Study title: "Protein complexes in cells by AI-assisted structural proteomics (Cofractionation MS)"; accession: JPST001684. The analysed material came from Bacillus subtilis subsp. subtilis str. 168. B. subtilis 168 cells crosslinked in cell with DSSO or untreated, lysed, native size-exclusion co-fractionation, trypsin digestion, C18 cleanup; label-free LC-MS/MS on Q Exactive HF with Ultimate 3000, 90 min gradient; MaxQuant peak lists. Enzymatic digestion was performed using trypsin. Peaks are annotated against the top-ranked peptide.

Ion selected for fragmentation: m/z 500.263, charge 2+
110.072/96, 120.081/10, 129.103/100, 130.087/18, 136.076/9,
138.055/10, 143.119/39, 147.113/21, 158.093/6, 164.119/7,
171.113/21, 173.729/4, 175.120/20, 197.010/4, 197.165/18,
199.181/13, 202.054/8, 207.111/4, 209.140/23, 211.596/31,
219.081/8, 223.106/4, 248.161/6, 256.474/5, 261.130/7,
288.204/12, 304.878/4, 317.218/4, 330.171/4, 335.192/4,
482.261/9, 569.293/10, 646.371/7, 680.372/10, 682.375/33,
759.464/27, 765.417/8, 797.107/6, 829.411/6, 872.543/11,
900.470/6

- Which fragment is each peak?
  147.11 → y1
248.16 → y2
335.19 → y3
482.26 → y4
569.29 → y5
682.38 → y6
829.41 → y7
171.11 → b2
129.10 → y1-H2O
130.09 → y1-NH3
765.42 → y7-CH4SO
143.12 → a2
120.08 → imm. F

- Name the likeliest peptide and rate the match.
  {"VAM[Oxidation]LSFSTK": 0.99}

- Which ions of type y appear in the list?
  y1, y2, y3, y4, y5, y6 and y7.

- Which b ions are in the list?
  b2.